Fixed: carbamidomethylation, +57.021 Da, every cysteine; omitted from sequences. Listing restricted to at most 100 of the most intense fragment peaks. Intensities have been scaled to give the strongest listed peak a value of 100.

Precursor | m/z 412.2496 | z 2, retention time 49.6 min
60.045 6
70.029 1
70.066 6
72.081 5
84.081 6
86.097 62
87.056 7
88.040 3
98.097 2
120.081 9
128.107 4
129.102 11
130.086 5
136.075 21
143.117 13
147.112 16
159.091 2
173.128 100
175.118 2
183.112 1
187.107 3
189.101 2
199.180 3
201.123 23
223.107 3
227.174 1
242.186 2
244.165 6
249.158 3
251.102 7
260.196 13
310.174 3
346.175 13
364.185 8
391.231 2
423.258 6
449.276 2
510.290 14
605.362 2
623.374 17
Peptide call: SLLSYLK
Reliability: confident
Other possibilities: -
Mods: none
Elemental formula: C39H66N8O11
Intensity explained: 82%
Species: Phaeodactylum tricornutum
Order taken from the database: S1-L2
Peaks accounted for: 60.045 a1 | 84.081 immonium K-NH3 | 86.097 immonium L/I | 129.102 y1-H2O | 130.086 y1-NH3 | 136.075 immonium Y | 147.112 y1 | 173.128 a2 | 183.112 b2-H2O | 199.180 int(LL-CO) | 201.123 b2 | 223.107 int(SY-CO) | 227.174 int(LL) | 242.186 y2-H2O | 251.102 int(SY) | 260.196 y2 | 346.175 int(LSY-H2O) | 364.185 int(LSY) | 423.258 y3 | 510.290 y4 | 605.362 y5-H2O | 623.374 y5

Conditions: The specimen is from Phaeodactylum tricornutum. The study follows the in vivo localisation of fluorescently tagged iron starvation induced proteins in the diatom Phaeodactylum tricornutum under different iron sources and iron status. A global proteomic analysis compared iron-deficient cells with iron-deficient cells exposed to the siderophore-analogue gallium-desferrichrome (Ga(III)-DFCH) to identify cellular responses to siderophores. Conditions of this sample: material: cells. Digestion was done with trypsin. Mass spectrometer used: Q Exactive Plus.